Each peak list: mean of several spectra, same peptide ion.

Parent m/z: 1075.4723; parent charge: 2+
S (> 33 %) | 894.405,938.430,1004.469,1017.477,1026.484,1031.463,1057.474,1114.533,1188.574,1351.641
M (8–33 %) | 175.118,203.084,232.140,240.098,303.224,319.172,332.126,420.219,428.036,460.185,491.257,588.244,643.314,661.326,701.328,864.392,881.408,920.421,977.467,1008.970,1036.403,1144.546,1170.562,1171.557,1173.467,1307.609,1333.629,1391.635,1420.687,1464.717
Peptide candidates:
1. MAEQQLYIHGGYTS(ph)ATSGR (prob. 0.85)
2. MAEQQLYIHGGYT(ph)SATSGR (prob. 0.10)
Elemental formula: C88H137N26O33PS; Monoisotopic mass: 2148.9300 Da; Intensity explained: 55%; Backbone bonds with an ion: 15 of 18; Order not fixed by the main ion series: M1-A2, G11-Y12, T13-S14
Assignments, assuming the first: y(1) (175.118); b(2) (203.084); y(2) (232.140); y(3) (319.172); b(3) (332.126); y(4) (420.219); b(4) (460.185); y(5) (491.257); b(5) (588.244); y(7)-H3PO4 (661.326); b(6) (701.328); b(7) (864.392); y(9)-H3PO4 (881.408); y(10)-H3PO4 (938.430); b(8) (977.467); parent-H3PO4^2 (1026.484); y(10) (1036.403); b(9) (1114.533); b(10) (1171.557); y(11) (1173.467); y(12)-H3PO4 (1188.574); y(13)-H3PO4 (1351.641); b(12) (1391.635); y(14)-H3PO4 (1464.717)

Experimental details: The origin of the sample is Escherichia coli. The fragments were produced by HCD.